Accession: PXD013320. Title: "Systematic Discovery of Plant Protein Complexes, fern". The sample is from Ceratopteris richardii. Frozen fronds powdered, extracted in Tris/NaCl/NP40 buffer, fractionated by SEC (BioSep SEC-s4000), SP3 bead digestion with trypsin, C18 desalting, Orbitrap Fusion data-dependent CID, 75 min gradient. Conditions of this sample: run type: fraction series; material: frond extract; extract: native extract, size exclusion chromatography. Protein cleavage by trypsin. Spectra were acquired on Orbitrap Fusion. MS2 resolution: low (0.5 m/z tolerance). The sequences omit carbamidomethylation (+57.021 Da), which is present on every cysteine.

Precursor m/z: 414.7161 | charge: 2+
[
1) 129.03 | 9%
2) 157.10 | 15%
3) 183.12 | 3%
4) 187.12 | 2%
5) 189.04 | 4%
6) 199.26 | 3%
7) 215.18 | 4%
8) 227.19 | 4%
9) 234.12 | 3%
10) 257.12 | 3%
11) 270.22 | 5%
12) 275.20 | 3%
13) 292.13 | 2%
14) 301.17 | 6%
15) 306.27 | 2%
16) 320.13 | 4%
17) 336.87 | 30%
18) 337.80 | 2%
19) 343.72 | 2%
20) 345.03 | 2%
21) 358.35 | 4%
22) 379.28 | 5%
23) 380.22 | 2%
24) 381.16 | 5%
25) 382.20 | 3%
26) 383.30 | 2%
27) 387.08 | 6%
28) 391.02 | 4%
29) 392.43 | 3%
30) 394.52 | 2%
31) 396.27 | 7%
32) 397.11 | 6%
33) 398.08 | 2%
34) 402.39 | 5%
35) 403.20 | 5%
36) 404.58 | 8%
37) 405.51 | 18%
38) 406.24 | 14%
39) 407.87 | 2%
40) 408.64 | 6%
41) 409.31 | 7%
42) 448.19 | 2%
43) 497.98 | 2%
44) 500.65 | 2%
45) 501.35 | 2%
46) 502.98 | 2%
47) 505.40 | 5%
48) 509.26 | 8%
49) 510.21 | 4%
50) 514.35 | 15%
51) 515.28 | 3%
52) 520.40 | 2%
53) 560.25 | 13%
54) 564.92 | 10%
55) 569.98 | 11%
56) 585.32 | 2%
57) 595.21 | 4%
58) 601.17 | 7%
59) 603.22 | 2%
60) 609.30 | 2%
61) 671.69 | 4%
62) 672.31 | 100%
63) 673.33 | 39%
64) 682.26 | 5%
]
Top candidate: GVYQFSK
Chance of being right: 98%
Theoretical neutral mass: 827.4178 Da
Matched intensity: 52%
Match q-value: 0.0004
Order not fixed by the main ion series: G1-V2
Peak labels:
129.03,a2 or y1-H2O
157.10,b2
234.12,y2
292.13,a3
320.13,b3
336.87,y5^2+
381.16,y3
405.51,precursor-H2O^2+
448.19,b4
509.26,y4
595.21,b5
672.31,y5
673.33,y5 M+1
682.26,b6